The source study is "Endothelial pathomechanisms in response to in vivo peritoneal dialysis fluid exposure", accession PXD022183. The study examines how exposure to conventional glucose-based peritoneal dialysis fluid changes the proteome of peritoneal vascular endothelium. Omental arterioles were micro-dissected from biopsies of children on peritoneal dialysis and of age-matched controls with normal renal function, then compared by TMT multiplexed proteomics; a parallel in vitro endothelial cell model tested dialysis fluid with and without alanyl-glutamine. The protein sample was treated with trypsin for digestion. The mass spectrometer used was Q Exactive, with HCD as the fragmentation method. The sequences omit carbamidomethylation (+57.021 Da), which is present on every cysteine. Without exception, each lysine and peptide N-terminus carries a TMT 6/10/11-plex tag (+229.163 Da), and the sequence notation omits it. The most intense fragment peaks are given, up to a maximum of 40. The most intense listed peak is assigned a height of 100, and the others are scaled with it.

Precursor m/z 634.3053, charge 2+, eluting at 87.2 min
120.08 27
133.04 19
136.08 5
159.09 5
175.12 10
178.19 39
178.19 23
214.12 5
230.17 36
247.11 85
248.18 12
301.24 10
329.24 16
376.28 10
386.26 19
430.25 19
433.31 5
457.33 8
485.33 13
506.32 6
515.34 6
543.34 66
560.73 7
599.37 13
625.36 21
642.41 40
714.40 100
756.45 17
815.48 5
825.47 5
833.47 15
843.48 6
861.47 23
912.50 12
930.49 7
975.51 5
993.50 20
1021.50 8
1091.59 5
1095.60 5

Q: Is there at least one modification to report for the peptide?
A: No, nothing to report.

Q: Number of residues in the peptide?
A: It has 9 residues.

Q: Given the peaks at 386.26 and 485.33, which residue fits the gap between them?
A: The spacing of 99.07 matches valine (V), whose residue mass is 99.07.

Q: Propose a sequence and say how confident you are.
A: VGVNDFCPM
P(correct): 99%

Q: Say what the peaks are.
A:
120.08 immonium F
133.04 immonium C(cam)
214.12 internal VN
230.17 tag ion
247.11 y2
301.24 a1
329.24 b1
386.26 b2
457.33 a3
485.33 b3
599.37 b4
714.40 b5
833.47 a6
861.47 b6
993.50 a7
1021.50 b7

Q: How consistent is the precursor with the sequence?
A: With a calculated m/z of 634.3043, the error comes to +1.6 ppm.

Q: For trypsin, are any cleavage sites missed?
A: Missed cleavages: none.

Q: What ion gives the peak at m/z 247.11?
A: The peak at m/z 247.11 is assigned to y2, which represents the last 2 residues (PM), charge 1+.

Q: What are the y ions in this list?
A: y2.